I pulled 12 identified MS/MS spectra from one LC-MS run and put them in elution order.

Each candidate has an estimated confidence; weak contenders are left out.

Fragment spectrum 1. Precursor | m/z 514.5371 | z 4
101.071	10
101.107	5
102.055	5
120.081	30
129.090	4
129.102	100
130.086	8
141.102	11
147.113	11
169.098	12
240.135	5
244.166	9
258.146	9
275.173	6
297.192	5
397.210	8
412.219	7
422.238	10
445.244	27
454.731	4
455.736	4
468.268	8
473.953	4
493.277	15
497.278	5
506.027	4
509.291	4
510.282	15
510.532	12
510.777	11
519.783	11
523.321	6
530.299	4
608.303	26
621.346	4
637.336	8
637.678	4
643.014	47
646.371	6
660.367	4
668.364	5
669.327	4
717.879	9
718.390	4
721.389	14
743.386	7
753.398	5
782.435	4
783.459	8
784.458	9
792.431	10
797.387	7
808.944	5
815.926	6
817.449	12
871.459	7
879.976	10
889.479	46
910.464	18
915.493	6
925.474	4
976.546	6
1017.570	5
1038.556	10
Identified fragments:
* 101.07 = imm. Q
* 101.11 = a1
* 102.06 = imm. E
* 120.08 = imm. F
* 129.10 = y1-H2O
* 130.09 = y1-NH3
* 141.10 = PA-CO internal
* 147.11 = y1
* 169.10 = PA internal
* 258.15 = y2-NH3
* 275.17 = y2
* 297.19 = b3
* 397.21 = PALD internal
* 412.22 = PAKD internal
* 422.24 = y3
* 445.24 = y8++
* 454.73 = b8-NH3++
* 493.28 = y4
* 509.29 = y9++
* 510.28 = p-NH3++++
* 510.53 = p-NH3++++ M+1
* 510.78 = b9-H2O++
* 519.78 = b9++
* 608.30 = y5
* 621.35 = y11-NH3++
* 643.01 = y17+++
* 721.39 = y6
* 792.43 = y7
* 808.94 = b15-NH3++
* 815.93 = y14++
* 817.45 = b15++
* 871.46 = y8-H2O
* 879.98 = y15++
* 889.48 = y8
* 915.49 = y16++
* 925.47 = b8
* 1017.57 = y9
* 1038.56 = b9
Peptide: KPAKDQEQLKPALDAFQK
How sure: high
PTMs: none | Calculated mass: 2054.1160 Da | Precursor error: +1.6 ppm | Order taken from the database: D5-Q8

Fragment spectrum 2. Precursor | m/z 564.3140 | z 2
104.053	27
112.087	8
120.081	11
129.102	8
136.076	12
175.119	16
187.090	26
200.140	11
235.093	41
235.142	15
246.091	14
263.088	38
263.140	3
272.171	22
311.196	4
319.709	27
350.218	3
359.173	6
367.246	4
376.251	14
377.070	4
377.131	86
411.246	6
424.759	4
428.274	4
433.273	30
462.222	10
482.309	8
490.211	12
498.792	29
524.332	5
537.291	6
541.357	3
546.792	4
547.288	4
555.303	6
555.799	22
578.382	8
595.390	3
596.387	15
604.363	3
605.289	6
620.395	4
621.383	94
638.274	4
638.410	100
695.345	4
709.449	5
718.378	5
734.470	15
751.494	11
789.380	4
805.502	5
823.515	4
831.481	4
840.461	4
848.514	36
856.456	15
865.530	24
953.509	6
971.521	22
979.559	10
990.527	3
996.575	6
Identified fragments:
* 104.05 = imm. M
* 112.09 = imm. R-NH3
* 175.12 = y1
* 235.09 = a2
* 246.09 = MN internal
* 263.09 = b2
* 272.17 = y2
* 311.20 = y5-NH3++
* 319.71 = y5++
* 359.17 = MNL internal
* 367.25 = PIR internal
* 376.25 = y6++
* 377.13 = b3
* 411.25 = y3-NH3
* 424.76 = y7-NH3++
* 428.27 = y3
* 433.27 = y7++
* 462.22 = a4
* 490.21 = b4
* 498.79 = y8++
* 524.33 = y4-NH3
* 541.36 = y4
* 555.30 = p-H2O++
* 555.80 = p-NH3++
* 621.38 = y5-NH3
* 638.41 = y5
* 734.47 = y6-NH3
* 751.49 = y6
* 848.51 = y7-NH3
* 856.46 = b7
* 865.53 = y7
* 953.51 = b8
* 979.56 = y8-NH3
* 996.58 = y8
Peptide: MMNLPIRPR
How sure: high
PTMs: none | Calculated mass: 1126.6103 Da | Precursor error: +2.8 ppm | Order taken from the database: none

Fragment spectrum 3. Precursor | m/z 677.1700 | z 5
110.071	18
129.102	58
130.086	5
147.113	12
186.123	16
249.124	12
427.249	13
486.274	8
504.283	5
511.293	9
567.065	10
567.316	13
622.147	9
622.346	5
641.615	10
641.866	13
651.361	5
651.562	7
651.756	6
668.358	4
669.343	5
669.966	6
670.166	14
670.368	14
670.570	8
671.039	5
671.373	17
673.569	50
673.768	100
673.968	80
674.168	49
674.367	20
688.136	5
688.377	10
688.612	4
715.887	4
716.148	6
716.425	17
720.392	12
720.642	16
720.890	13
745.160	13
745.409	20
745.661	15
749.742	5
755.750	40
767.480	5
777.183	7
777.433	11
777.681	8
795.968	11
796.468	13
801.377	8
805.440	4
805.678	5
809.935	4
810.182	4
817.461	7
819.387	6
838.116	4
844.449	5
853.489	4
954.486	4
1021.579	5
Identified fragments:
* 110.07 = imm. H
* 129.10 = y1-H2O
* 130.09 = y1-NH3
* 147.11 = y1
* 249.12 = a2
* 427.25 = y8++
* 486.27 = b4-H2O
* 504.28 = b4
* 511.29 = y10++
* 651.36 = y30^5
* 651.56 = y30^5 M+1
* 673.57 = p-H2O^5
* 673.77 = p-NH3^5
* 673.97 = p-NH3^5 M+1
* 674.17 = p-NH3^5 M+2
* 674.37 = p-NH3^5 M+3
* 716.43 = y7
* 755.75 = y21+++
* 801.38 = b7-H2O
* 817.46 = y23+++
* 819.39 = b7
* 853.49 = y8
* 1021.58 = y10
Peptide: EFKVEADIGKPQIAYRETITAPAHGDGKLVK
How sure: fairly high
PTMs: none | Calculated mass: 3380.8092 Da | Precursor error: +1.3 ppm | Order taken from the database: F2-V4, E5-D7, G9-K10, P11-A21, P22-A23, G25-V30

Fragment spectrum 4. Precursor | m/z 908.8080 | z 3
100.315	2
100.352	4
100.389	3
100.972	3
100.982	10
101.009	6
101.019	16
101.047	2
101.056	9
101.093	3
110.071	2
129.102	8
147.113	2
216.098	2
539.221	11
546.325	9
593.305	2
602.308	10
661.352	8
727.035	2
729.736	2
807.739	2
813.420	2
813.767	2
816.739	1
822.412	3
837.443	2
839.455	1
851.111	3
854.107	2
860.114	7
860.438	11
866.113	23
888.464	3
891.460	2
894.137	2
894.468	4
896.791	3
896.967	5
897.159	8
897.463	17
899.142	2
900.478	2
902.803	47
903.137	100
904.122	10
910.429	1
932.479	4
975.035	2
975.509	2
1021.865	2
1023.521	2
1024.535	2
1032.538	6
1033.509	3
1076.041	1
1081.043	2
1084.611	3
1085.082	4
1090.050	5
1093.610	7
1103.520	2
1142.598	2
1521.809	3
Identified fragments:
* 110.07 = imm. H
* 129.10 = y1-H2O
* 147.11 = y1
* 216.10 = b2
* 539.22 = b5
* 546.33 = y5
* 593.31 = y10-H2O++
* 602.31 = y10++
* 661.35 = y6
* 839.46 = b15++
* 888.46 = b16-NH3++
* 896.97 = b16++
* 902.80 = p-H2O+++
* 903.14 = p-NH3+++
* 932.48 = y8
* 1023.52 = b18-H2O++
* 1032.54 = b18++
* 1081.04 = b19-H2O++
* 1085.08 = y19-NH3++
* 1090.05 = b19++
* 1093.61 = y19++
* 1142.60 = y20-NH3++
* 1521.81 = b14
Peptide: SQAHDSILRVLSVDRDRDDNATLK
How sure: fairly high
PTMs: none | Calculated mass: 2723.3951 Da | Precursor error: +2.6 ppm | Order taken from the database: S1-Q2, A3-D5, S6-D14, R17-D18, N20-L23

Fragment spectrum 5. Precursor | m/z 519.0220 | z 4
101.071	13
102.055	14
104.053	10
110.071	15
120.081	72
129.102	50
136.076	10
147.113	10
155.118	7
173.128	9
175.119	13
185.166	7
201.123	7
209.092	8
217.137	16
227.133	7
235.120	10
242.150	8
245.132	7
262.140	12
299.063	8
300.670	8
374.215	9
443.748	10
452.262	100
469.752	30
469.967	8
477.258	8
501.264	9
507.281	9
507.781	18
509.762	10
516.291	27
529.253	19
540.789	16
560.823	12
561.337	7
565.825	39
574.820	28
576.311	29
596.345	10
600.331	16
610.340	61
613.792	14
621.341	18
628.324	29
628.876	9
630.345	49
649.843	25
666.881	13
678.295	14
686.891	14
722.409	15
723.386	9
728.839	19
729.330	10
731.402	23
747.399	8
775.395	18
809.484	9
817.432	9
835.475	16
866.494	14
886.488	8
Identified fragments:
* 101.07 = imm. Q
* 104.05 = imm. M
* 110.07 = imm. H
* 120.08 = imm. F
* 129.10 = y1-H2O
* 147.11 = y1
* 529.25 = b5
* 540.79 = y9++
* 576.31 = y10++
* 600.33 = a6
* 628.32 = b6
* 649.84 = y11++
* 723.39 = y12++
* 747.40 = a7
* 775.40 = b7
* 835.48 = y7
Peptide: GSRPMVFFANMGPLRQHK
How sure: fairly high
PTMs: none | Calculated mass: 2072.0560 Da | Precursor error: +1.4 ppm | Order taken from the database: G1-M5, N10-M11, G12-H17

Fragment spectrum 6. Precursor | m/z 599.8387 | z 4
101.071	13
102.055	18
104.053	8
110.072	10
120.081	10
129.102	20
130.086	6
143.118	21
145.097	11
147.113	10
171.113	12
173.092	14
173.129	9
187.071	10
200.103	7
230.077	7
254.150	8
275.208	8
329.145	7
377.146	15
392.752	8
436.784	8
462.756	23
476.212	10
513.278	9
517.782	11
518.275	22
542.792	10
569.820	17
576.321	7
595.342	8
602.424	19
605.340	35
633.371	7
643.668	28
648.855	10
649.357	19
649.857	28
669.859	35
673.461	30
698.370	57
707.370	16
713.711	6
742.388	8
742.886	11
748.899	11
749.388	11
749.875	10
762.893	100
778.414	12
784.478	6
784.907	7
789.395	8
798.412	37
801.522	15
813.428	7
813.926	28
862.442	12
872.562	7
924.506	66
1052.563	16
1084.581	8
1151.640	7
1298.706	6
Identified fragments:
* 101.07 = imm. Q
* 102.06 = imm. E
* 129.10 = y1-H2O
* 130.09 = y1-NH3
* 145.10 = AT-CO internal
* 147.11 = y1
* 173.09 = AT internal
* 187.07 = EG internal
* 200.10 = AQ internal
* 275.21 = y2
* 329.15 = EAQ internal
* 392.75 = y7-NH3++
* 436.78 = y8++
* 513.28 = b9++
* 569.82 = b10++
* 602.42 = y5
* 605.34 = b11++
* 669.86 = b12++
* 673.46 = y6
* 698.37 = b13++
* 762.89 = b14++
* 798.41 = b15++
* 801.52 = y7
* 862.44 = b16++
* 872.56 = y8
* 1052.56 = b20-H2O++
Peptide: RAEAEAIRQLAEGEAQATLLKK
How sure: high
PTMs: none | Calculated mass: 2395.3183 Da | Precursor error: +3.1 ppm | Order taken from the database: R1-Q9, T18-L20

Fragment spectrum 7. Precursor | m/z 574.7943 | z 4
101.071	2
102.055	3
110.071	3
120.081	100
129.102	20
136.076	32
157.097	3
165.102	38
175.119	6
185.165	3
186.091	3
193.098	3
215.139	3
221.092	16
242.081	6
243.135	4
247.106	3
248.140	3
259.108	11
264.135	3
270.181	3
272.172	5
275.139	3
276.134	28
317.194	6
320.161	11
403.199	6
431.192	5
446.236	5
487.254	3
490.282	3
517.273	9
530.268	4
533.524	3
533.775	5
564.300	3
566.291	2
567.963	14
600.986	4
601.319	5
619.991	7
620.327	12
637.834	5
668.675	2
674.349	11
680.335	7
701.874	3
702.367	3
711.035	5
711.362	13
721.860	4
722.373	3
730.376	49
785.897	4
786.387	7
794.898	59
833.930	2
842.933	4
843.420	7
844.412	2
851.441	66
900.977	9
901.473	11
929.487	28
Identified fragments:
* 101.07 = imm. Q
* 102.06 = imm. E
* 120.08 = imm. F
* 129.10 = GV-CO internal
* 136.08 = imm. Y
* 157.10 = GV internal
* 175.12 = y1
* 193.10 = YG-CO internal
* 215.14 = LE-CO internal
* 221.09 = YG internal
* 243.14 = LE internal
* 248.14 = a2
* 259.11 = b2-NH3
* 270.18 = GVL internal
* 276.13 = b2
* 317.19 = y3
* 320.16 = YGV internal
* 446.24 = y4
* 487.25 = y12+++
* 517.27 = y5
* 530.27 = y13+++
* 564.30 = y9++
* 567.96 = y14+++
* 600.99 = y15+++
* 601.32 = y15+++ M+1
* 619.99 = y16+++
* 620.33 = y16+++ M+1
* 637.83 = y10++
* 674.35 = y17+++
* 680.34 = y6
* 701.87 = y11++
* 721.86 = y12-NH3++
* 730.38 = y12++
* 785.90 = y13-H2O++
* 786.39 = y13-NH3++
* 794.90 = y13++
* 842.93 = y14-NH3++
* 851.44 = y14++
* 900.98 = y15++
* 901.47 = y15++ M+1
* 929.49 = y16++
Peptide: FQYGVLEGQFRKYYAEAAR
How sure: high
PTMs: none | Calculated mass: 2295.1437 Da | Precursor error: +1.9 ppm | Order taken from the database: F1-Q2, R11-Y13

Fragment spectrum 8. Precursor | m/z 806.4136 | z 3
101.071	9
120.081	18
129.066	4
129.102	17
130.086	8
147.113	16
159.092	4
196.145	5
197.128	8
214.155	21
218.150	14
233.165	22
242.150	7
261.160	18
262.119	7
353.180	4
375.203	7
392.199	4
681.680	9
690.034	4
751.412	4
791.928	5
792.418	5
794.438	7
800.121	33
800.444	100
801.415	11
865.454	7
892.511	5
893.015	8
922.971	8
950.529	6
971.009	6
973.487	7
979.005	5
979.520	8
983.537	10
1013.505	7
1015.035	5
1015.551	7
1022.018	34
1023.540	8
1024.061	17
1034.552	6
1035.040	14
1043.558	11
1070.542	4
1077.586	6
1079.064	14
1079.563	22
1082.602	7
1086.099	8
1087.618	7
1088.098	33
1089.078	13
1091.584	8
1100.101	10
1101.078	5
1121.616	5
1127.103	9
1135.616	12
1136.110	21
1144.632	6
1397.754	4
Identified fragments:
* 120.08 = imm. F
* 129.10 = y1-H2O
* 130.09 = y1-NH3
* 147.11 = y1
* 233.17 = a2
* 261.16 = b2
* 375.20 = b3
* 392.20 = y4
* 681.68 = y19+++
* 791.93 = y15++
* 865.45 = y16++
* 922.97 = y17++
* 973.49 = y18++
* 983.54 = y9
* 1013.51 = b18++
* 1022.02 = y19++
* 1070.54 = b20++
* 1082.60 = y10
* 1397.75 = y13
Peptide: IFNPTDFNASDIVSTFKKGGMK
How sure: high
PTMs: none | Calculated mass: 2416.2097 Da | Precursor error: +3.8 ppm | Order taken from the database: I1-F2, N8-A9, S10-I12, S14-K18

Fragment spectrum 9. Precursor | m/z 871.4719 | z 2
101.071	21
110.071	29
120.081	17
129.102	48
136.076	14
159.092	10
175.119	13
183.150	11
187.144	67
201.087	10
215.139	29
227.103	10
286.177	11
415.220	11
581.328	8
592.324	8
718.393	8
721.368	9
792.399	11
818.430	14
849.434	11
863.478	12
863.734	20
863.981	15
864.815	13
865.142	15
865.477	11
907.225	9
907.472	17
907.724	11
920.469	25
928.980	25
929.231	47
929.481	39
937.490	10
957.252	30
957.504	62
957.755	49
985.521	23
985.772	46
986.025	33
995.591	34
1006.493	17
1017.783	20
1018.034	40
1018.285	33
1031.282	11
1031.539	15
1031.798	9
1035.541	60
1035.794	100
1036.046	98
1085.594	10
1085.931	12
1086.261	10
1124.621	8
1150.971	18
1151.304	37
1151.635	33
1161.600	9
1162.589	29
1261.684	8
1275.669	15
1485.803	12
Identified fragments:
* 101.07 = a2
* 159.09 = imm. W
* 175.12 = y1
* 1006.49 = y9
* 1162.59 = y11
* 1275.67 = y12
* 1485.80 = y14
Peptide: GAQPILGVSWDLSSVGR
How sure: fairly high
PTMs: none | Calculated mass: 1740.9159 Da | Precursor error: +7.7 ppm | Order taken from the database: G1-Q3, P4-I5, G7-V8, S9-G16

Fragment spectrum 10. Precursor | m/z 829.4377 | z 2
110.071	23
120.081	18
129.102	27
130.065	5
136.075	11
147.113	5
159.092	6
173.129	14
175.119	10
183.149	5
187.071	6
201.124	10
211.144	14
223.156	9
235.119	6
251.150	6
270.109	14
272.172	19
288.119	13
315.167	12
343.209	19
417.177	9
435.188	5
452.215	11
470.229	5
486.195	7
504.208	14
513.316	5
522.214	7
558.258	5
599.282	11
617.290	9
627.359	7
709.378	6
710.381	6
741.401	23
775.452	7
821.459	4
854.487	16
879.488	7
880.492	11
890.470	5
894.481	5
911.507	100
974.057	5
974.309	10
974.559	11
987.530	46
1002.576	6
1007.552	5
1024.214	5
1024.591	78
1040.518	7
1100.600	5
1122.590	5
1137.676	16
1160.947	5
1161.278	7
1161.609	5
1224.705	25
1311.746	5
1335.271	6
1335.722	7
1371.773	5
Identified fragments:
* 175.12 = y1
* 558.26 = b5
* 775.45 = y7
* 890.47 = y8
* 987.53 = y9
* 1100.60 = y10
Peptide: SMEPLIPDGSLVIMR
How sure: fairly high
PTMs: none | Calculated mass: 1656.8579 Da | Precursor error: +1.8 ppm | Order taken from the database: S1-L5, G9-M14

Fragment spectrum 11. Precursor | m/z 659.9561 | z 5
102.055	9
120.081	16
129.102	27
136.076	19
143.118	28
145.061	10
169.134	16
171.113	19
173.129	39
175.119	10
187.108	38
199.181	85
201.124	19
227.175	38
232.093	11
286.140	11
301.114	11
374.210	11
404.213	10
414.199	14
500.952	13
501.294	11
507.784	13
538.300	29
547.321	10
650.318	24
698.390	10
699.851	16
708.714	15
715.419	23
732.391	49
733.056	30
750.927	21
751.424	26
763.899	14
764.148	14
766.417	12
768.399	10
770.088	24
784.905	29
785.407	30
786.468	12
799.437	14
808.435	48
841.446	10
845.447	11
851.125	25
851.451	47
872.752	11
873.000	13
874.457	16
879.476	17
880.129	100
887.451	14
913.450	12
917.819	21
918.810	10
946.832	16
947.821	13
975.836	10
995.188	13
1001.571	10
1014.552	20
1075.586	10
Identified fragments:
* 102.06 = imm. E
* 136.08 = imm. Y
* 175.12 = y1
* 199.18 = a2
* 227.18 = b2
* 232.09 = SGS internal
* 501.29 = y9++
* 708.71 = y18+++
* 732.39 = y19+++
* 770.09 = y20+++
* 808.44 = y21+++
* 851.13 = y22+++
* 880.13 = y23+++
* 917.82 = y24+++
* 946.83 = y25+++
* 975.84 = y26+++
* 1001.57 = y9
Peptide: ILSGSSLSQDIASMRSQLEKYSQAEALVKR
How sure: fairly high
PTMs: none | Calculated mass: 3294.7242 Da | Precursor error: +6.0 ppm | Order taken from the database: S3-G4, S13-Y21, S22-K29

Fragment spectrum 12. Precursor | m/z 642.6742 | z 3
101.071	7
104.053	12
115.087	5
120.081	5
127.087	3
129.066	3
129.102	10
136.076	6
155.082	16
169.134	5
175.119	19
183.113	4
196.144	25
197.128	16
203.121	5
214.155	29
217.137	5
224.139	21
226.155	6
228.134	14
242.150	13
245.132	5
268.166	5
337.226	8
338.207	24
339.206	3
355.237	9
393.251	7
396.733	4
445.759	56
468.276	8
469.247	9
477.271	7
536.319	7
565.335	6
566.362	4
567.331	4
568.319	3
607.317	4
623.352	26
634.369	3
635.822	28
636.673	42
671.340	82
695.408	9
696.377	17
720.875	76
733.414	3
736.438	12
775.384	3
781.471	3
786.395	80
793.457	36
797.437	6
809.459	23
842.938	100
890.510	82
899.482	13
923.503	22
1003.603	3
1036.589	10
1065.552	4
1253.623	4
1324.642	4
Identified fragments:
* 101.07 = a1
* 104.05 = imm. M
* 120.08 = imm. F
* 129.07 = AG internal
* 136.08 = imm. Y
* 175.12 = y1
* 214.16 = a2
* 217.14 = LM-CO internal
* 224.14 = b2-H2O
* 242.15 = b2
* 245.13 = LM internal
* 337.23 = b3-H2O
* 338.21 = b3-NH3
* 355.24 = b3
* 469.25 = b4-NH3
* 477.27 = y7++
* 567.33 = b5-H2O
* 568.32 = b5-NH3
* 607.32 = y9++
* 634.37 = y5
* 635.82 = y10++
* 636.67 = p-H2O+++
* 671.34 = y11++
* 696.38 = b7-NH3
* 720.88 = y12++
* 775.38 = b13-H2O++
* 786.40 = y13++
* 797.44 = y6
* 842.94 = y14++
* 899.48 = y15++
* 1065.55 = y8-NH3
* 1253.62 = y10-NH3
* 1324.64 = y11-NH3
Peptide: QLLMVAGMERYFQIAR
How sure: high
PTMs: none | Calculated mass: 1925.0015 Da | Precursor error: -0.4 ppm | Order taken from the database: M8-E9, F12-A15
Probably mixed in: LNPKLEPMLPGLSTLFR (3+), giving b2 228.13, y4 536.32, y5 623.35, b6 695.41, y6 736.44, y7 793.46, y8 890.51, b8 923.50, b9 1036.59

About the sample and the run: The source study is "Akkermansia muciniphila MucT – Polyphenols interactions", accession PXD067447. The sample was sourced from Akkermansia muciniphila ATCC BAA-835. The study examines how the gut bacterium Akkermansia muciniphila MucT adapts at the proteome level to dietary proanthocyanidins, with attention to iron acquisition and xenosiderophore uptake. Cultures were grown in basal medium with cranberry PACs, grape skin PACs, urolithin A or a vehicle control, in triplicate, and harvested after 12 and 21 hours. Sample conditions: strain: MucT (ATCC BAA-835); material: cells; medium: basal medium; treatment: vehicle control; time: 21 h. Proteolysis was carried out with trypsin. MS2 spectra: HCD, acquired on Orbitrap Exploris 480.